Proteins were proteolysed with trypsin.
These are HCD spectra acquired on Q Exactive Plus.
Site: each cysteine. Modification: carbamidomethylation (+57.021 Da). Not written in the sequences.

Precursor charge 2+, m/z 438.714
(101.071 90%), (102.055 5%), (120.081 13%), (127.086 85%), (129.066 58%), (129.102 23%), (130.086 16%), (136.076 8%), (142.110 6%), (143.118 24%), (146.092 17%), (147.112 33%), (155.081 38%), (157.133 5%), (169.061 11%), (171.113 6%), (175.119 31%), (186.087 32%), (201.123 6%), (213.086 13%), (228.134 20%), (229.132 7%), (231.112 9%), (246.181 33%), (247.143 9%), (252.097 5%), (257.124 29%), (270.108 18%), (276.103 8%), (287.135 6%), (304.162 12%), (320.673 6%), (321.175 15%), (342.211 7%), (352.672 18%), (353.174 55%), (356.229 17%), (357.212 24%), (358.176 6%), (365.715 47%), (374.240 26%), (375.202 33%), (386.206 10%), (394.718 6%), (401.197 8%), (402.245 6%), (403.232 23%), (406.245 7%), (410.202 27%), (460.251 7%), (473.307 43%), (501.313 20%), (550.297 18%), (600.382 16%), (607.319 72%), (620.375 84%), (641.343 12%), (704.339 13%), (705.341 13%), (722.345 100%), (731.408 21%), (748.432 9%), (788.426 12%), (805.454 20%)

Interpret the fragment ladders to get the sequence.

The 2+ precursor ion, m/z 438.714, has neutral mass 875.413 Da.

y ions in order from the C-terminus, measured from water plus a proton (19.018):
y1 175.119: +156.101 = R
y2 304.162: +129.043 = E
y3 403.232: +99.070 = V
y4 550.297: +147.065 = F
y5 607.319: +57.022 = G
y6 722.345: +115.026 = D
The last y ion falls 154.08 short of MH+, which corresponds to a gap that may be G + P (this step gives no order)

Stepping through the b ions from the N-terminus, beginning from a proton (1.007):
b2 155.081: +154.074 = a gap that may be G + P (this step gives no order)
b3 270.108: +115.027 = D

Putting the steps together: [154.074]DGFVER. This is not a full sequence.

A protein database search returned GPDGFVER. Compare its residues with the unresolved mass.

154.074 Da is GP, whose residues add up to 154.074.
The whole peptide comes to 875.414 Da, against 875.413 measured.

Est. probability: 0.99
Interpreted peaks: 102.055 (imm E), 120.081 (imm F), 127.086 (a2), 155.081 (b2), 175.119 (y1), 252.097 (b3-H2O), 270.108 (b3), 287.135 (y2-NH3), 304.162 (y2), 352.672 (y6-H2O++), 386.206 (y3-NH3), 401.197 (y7-H2O++), 403.232 (y3), 410.202 (y7++), 550.297 (y4), 607.319 (y5), 704.339 (y6-H2O), 722.345 (y6)
Further peaks fit a co-eluting peptide: AGQFVQVK, charge 2, m/z 438.75; its peaks: 129.066 (b2), 147.112 (y1), 246.181 (y2), 257.124 (b3), 374.240 (y3), 473.307 (y4), 620.375 (y5), 748.432 (y6), 805.454 (y7)